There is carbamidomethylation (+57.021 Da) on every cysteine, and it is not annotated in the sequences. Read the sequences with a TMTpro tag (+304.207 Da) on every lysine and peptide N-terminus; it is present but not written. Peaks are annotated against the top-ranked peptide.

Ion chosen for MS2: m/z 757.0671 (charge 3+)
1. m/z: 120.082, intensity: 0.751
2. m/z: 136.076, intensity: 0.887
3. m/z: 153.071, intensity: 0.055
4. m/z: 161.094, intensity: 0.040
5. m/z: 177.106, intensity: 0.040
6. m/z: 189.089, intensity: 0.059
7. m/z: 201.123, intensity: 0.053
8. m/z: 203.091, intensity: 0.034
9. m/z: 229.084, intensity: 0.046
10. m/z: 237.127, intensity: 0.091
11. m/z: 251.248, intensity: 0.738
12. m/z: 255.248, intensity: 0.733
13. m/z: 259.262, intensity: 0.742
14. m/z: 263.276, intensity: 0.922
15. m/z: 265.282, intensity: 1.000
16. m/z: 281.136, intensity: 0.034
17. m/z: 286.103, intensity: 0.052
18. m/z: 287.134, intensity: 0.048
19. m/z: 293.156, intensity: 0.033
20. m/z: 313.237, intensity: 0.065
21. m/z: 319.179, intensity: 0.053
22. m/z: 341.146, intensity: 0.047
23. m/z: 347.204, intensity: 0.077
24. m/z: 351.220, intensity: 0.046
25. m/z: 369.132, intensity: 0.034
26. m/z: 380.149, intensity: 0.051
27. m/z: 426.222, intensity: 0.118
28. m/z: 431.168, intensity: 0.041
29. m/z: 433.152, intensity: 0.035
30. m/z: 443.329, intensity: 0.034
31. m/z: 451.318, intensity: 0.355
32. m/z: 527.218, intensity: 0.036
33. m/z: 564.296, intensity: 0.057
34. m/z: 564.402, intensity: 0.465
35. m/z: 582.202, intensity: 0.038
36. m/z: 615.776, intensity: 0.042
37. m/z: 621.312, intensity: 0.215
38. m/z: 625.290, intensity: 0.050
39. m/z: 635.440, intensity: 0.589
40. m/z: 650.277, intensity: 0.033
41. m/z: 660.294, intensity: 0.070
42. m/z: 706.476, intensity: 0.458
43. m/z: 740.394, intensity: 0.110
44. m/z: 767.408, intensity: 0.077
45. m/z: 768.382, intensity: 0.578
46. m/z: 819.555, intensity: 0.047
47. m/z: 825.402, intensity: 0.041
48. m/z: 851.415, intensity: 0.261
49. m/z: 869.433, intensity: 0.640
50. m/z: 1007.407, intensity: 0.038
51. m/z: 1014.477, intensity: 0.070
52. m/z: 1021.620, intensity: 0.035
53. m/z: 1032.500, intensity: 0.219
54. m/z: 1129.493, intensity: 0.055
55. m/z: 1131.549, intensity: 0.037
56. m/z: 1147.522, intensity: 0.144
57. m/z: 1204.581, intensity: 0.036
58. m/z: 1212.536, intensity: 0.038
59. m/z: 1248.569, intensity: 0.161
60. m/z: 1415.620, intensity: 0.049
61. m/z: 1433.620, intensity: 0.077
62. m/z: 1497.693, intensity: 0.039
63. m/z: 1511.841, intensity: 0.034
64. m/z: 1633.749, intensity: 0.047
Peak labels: {"y1": 451.318, "y2": 564.402, "y3": 635.440, "y4": 706.476, "y5": 819.555, "y7": 1021.620, "b3": 564.296, "b4": 621.312, "b5": 768.382, "b6": 869.433, "b7": 1032.500, "b8": 1147.522, "b9": 1248.569, "b6-H2O": 851.415, "b7-H2O": 1014.477, "immonium F": 120.082, "immonium Y": 136.076}
Peptide call: SDGGFTYDTSDLAAIK (almost certain)
Mods: only the fixed ones
Elemental formula: C88[13C]14H159N19[15N]4O34
Monoisotopic mass: 2268.1771 Da
Mass error: +1.0 ppm
Intensity explained: 49%
Bonds covered: 12 of 15
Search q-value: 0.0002
Residues whose order the peaks leave open: S1-G3, S10-D11

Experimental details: The sample originates from Cricetulus griseus. Recorded for this sample: run type: fraction series; strain: CHO-K1 GS; material: cells; extract: tryptic peptides, high pH reversed-phase fraction; fraction: fraction 2. Enzyme used for proteolysis: trypsin. Recorded on timsTOF Pro.